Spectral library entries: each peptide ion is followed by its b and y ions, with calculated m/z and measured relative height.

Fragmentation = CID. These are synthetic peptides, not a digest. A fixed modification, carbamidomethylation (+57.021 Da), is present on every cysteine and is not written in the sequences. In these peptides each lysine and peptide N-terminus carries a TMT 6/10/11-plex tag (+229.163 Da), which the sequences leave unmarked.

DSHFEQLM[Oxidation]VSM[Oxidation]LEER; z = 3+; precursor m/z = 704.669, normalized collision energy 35
304.162	166	y2
345.197	583	b1
358.682	83	b4++
423.203	250	b5++
433.204	83	y3
487.232	749	b6++
543.775	999	b7++
546.288	166	y4
569.288	333	b3
570.275	83	y9++
617.292	749	b8++
634.305	83	y10++
666.826	333	b9++
693.324	166	y5
716.357	250	b4
780.356	666	y6
783.860	166	b11++
840.402	83	b12++
840.890	166	y13++
845.399	250	b5
879.424	500	y7
884.406	166	y14++
904.923	333	b13++
969.445	250	b14++
973.458	166	b6
1026.459	416	y8
1086.542	83	b7
1139.543	166	y9

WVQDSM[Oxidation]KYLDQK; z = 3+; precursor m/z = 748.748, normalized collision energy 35
504.334	999	y2
758.403	428	b4
870.955	999	b10++
914.998	143	y11++

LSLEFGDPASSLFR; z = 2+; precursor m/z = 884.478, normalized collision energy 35
343.254	40	b1
430.286	40	b2
543.370	30	b3
609.336	10	y5
672.413	120	b4
777.425	999	y7
819.481	60	b5
876.503	20	b6
949.474	40	y9
991.530	809	b7
1096.542	70	y10
1159.620	10	b9
1225.585	30	y11
1338.669	20	y12
1425.701	60	y13
1593.836	20	b13

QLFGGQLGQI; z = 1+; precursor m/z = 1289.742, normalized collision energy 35
358.229	10	b1
471.313	150	b2
618.381	270	b3
675.403	150	b4
732.424	150	b5
819.436	30	y8
860.483	819	b6
932.520	50	y9
973.567	709	b7
1030.588	360	b8
1158.647	999	b9

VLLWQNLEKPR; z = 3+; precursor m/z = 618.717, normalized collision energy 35
272.172	278	y2
315.218	500	y3++
329.239	333	b1
379.740	55	y4++
436.282	139	y5++
442.323	416	b2
493.303	166	y6++
555.407	999	b3
557.333	166	y7++
629.430	194	y3
650.372	444	y8++
706.914	361	y9++
741.486	500	b4
758.472	305	y4
763.456	721	y10++
791.990	583	b9++
840.516	333	b10++
869.545	194	b5
871.556	111	y5
983.588	166	b6
985.599	222	y6
1096.672	83	b7
1113.658	83	y7
1225.714	250	b8
1299.737	55	y8

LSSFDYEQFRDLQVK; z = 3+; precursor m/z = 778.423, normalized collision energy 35
343.254	207	b1
358.747	17	y4++
376.276	396	y1
430.286	138	b2
475.344	293	y2
494.311	34	y6++
517.318	138	b3
567.845	103	y7++
603.403	241	y3
631.875	396	y8++
664.387	207	b4
696.396	69	y9++
716.487	568	y4
751.878	224	b10++
779.414	86	b5
809.391	706	b11++
831.514	344	y5
835.441	103	y11++
865.933	52	b12++
908.975	155	y12++
929.962	431	b13++
942.477	207	b6
952.491	293	y13++
979.497	310	b14++
987.615	121	y6
996.007	999	y14++
1071.520	413	b7
1134.683	17	y7
1199.578	172	b8
1262.742	17	y8
1346.647	52	b9
1554.848	17	y10
1617.775	17	b11

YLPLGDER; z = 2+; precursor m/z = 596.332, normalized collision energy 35
175.119	50	y1
304.162	699	y2
393.234	100	b1
506.318	200	b2
686.347	100	y6
716.454	50	b4
773.476	20	b5
799.431	50	y7
888.503	999	b6
1017.545	70	b7

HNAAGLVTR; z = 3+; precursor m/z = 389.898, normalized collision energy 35
175.119	40	y1
241.140	350	b2++
244.663	20	y4++
273.174	20	y5++
276.167	999	y2
308.692	30	y6++
312.177	519	b4++
340.688	360	b5++
344.211	10	y7++
367.229	90	b1
375.235	420	y3
397.230	50	b6++
401.233	10	y8++
446.764	50	b7++
481.272	40	b2
488.319	80	y4
497.288	20	b8++
545.341	529	y5
552.309	30	b3
616.378	300	y6
623.346	30	b4
680.368	60	b5
687.415	20	y7

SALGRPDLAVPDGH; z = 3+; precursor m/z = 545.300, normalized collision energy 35
156.077	26	y1
213.098	263	y2
328.125	13	y3
357.727	158	b5++
425.178	302	y4
463.766	408	b7++
501.323	26	b3
520.309	66	b8++
524.246	171	y5
555.827	184	b9++
595.283	13	y6
605.361	605	b10++
653.888	39	b11++
659.349	13	y13++
708.367	105	y7
711.401	999	b12++
739.912	579	b13++
920.447	26	y9
1209.715	13	b10

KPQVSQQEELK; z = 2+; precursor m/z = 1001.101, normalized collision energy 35
376.276	90	y1
489.360	100	y2
587.428	649	b1
618.402	90	y3
627.882	20	b7++
692.403	20	b8++
747.445	50	y4
756.925	120	b9++
812.539	80	b3
813.467	70	b10++
875.504	60	y5
911.608	130	b4
1090.594	180	y7
1126.698	50	b6
1189.663	60	y8
1254.757	40	b7
1317.721	10	y9
1383.800	70	b8
1414.774	999	y10
1512.842	100	b9
1625.926	90	b10

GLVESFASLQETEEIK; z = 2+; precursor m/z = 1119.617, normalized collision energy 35
376.276	666	y1
400.276	166	b2
489.360	416	y2
499.344	500	b3
618.402	250	y3
628.387	666	b4
653.359	166	y9++
715.419	583	b5
747.445	166	y4
848.493	666	y5
862.487	666	b6
919.983	166	y14++
933.524	999	b7
976.525	333	y15++
977.535	583	y6
1020.556	916	b8
1105.594	583	y7
1133.640	166	b9
1218.678	416	y8
1261.699	416	b10
1305.710	999	y9
1376.747	833	y10
1390.742	500	b11
1491.789	333	b12
1523.815	416	y11
1610.848	833	y12
1620.832	250	b13
1739.890	500	y13
1749.874	583	b14
1838.958	416	y14
1862.958	749	b15

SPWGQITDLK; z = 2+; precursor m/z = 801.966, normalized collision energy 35
317.202	190	b1
376.276	160	y1
489.360	999	y2
600.334	80	b3
604.387	100	y3
643.869	290	y9++
657.356	80	b4
705.434	270	y4
785.414	140	b5
818.518	150	y5
898.498	120	b6
946.577	60	y6
999.546	50	b7
1003.599	190	y7
1114.573	869	b8
1189.678	50	y8
1227.657	90	b9
1286.731	519	y9

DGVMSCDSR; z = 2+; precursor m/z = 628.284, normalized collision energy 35
262.151	549	y2
312.624	10	y5++
345.197	270	b1
377.178	40	y3
402.219	40	b2
456.189	50	y8++
501.287	140	b3
537.209	40	y4
632.328	40	b4
719.360	60	b5
755.281	70	y6
854.349	20	y7
879.390	40	b6
911.371	340	y8
994.417	999	b7
1081.449	80	b8

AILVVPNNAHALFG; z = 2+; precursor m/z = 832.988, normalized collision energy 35
301.207	10	b1
414.291	30	b2
527.375	40	b3
544.288	20	y5
626.444	110	b4
629.877	410	b10++
665.396	799	b11++
721.938	999	b12++
725.512	290	b5
795.472	619	b13++
940.464	130	y9
1039.532	30	y10
1050.651	20	b8
1121.688	120	b9
1138.600	20	y11
1251.684	10	y12